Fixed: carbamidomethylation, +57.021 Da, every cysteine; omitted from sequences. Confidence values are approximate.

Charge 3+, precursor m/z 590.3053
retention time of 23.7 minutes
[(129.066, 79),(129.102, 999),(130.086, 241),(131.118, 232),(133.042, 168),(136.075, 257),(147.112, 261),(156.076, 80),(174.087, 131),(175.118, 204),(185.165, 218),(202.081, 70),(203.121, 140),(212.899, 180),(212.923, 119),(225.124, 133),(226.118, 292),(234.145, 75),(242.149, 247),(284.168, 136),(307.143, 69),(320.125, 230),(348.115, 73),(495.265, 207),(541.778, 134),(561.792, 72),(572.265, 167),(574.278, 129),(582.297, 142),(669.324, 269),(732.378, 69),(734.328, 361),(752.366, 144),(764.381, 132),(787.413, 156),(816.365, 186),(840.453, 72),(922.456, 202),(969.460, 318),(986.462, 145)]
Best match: IQANKDLGIM[+15.9949]SSPNHK (0.99)
Mods: oxidation on M10
Chemical formula: C74H125N23O25S
Error: +0.2 ppm
Share of listed intensity explained: 47%
Source protein: Uncharacterized protein (DPMN_117771, A0A9D4JPL9)
Location: 651-666
Species: Dreissena polymorpha
Stretches of unproven order: I1-Q2, A3-L7, P13-N14
Annotated peaks: y1-H2O at 129.102, y1-NH3 at 130.086, y1 at 147.112, b2-NH3 at 225.124, b2 at 242.149, y2 at 284.168, y4 at 495.265, b10-H2O^2 at 541.778, y5 at 582.297, y6 at 669.324, y14-CH4SO^2 at 732.378, y7-CH4SO at 752.366, y14^2 at 764.381, y7 at 816.365, b8 at 840.453, y9 at 986.462

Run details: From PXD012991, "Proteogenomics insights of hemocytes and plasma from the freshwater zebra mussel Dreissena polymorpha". Taxonomy: Dreissena polymorpha. The digestion used trypsin. The instrument in this experiment was Q Exactive.